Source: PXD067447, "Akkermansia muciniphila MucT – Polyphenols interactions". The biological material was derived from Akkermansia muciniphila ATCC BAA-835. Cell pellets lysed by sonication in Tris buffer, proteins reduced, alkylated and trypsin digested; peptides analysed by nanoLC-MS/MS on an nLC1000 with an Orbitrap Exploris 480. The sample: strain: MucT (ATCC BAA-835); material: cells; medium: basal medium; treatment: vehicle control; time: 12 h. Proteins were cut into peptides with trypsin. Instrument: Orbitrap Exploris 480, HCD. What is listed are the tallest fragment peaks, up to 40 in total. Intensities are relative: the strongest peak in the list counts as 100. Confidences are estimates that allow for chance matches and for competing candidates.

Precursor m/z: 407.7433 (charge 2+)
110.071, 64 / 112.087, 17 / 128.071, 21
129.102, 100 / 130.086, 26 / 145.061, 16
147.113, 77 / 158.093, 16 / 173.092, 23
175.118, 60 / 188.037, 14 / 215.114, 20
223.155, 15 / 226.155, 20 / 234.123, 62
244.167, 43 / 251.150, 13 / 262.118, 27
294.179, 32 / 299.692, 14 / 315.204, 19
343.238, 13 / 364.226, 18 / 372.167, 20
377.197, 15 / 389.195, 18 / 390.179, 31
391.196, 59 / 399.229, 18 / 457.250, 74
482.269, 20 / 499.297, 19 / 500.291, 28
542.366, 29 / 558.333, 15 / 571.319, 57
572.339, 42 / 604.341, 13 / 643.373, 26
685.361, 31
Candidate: SGQKVAPK
Reliability: 99%
Mods: none; Molecular formula: C35H63N11O11; Theoretical neutral mass: 813.4709 Da; Error: +1.5 ppm; Share of listed intensity explained: 35%; Cleavages seen: 6 of 7; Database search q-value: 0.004; Protein's organism: Akkermansia muciniphila; Measured neutral mass: 813.472 Da; Residues the ladder does not order: K4-V5
Fragment annotation:
y(1)-H2O: 129.10
y(1)-NH3: 130.09
b(2): 145.06
y(1): 147.11
y(2)-H2O: 226.16
y(2): 244.17
y(3): 315.20
y(7)(2+): 364.23
parent-NH3(2+): 399.23
b(5)-H2O: 482.27
y(5): 542.37
b(6): 571.32